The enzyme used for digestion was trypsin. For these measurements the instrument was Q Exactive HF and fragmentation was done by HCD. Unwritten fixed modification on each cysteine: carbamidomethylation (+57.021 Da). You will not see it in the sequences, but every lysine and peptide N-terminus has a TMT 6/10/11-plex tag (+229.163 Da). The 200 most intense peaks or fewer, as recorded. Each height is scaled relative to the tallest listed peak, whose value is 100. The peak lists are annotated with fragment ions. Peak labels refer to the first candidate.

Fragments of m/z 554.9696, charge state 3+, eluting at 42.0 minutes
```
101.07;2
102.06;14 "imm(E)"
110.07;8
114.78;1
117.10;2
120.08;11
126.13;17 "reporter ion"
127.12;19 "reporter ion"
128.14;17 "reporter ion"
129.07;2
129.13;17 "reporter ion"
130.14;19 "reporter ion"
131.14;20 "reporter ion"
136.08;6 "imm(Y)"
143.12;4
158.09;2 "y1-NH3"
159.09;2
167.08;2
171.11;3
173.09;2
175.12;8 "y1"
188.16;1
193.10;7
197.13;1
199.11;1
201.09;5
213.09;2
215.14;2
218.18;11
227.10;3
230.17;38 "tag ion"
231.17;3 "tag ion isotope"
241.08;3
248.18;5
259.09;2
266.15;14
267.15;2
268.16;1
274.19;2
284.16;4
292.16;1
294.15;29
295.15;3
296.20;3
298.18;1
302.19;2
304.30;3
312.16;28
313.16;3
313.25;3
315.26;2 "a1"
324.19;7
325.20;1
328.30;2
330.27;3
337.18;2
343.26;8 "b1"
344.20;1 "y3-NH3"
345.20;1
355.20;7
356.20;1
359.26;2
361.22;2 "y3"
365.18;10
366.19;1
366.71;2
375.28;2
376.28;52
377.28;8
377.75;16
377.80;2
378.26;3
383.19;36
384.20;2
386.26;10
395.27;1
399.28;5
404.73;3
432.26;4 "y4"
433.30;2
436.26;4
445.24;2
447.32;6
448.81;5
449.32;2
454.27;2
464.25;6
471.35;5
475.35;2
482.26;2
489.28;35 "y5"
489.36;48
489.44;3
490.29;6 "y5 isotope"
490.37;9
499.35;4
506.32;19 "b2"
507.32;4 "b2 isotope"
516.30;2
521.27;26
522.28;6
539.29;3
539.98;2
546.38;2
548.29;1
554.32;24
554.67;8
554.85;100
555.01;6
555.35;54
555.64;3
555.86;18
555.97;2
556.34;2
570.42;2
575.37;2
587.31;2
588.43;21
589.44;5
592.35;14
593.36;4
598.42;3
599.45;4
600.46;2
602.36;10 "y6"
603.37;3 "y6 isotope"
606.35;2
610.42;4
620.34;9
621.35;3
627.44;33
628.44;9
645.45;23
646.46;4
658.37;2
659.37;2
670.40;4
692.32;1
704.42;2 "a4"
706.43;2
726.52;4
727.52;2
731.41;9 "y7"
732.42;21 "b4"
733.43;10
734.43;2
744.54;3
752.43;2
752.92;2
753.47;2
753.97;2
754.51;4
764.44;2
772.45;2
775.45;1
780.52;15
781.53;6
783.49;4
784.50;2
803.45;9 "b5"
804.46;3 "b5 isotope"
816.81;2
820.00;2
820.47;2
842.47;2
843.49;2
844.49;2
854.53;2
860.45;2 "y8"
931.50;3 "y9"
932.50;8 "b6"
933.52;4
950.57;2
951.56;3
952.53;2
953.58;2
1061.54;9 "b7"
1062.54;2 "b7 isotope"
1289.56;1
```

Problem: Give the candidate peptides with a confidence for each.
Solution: LYPEAEEIGASVR
Confidence: confident, 99%

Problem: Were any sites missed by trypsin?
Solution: Missed sites: 0.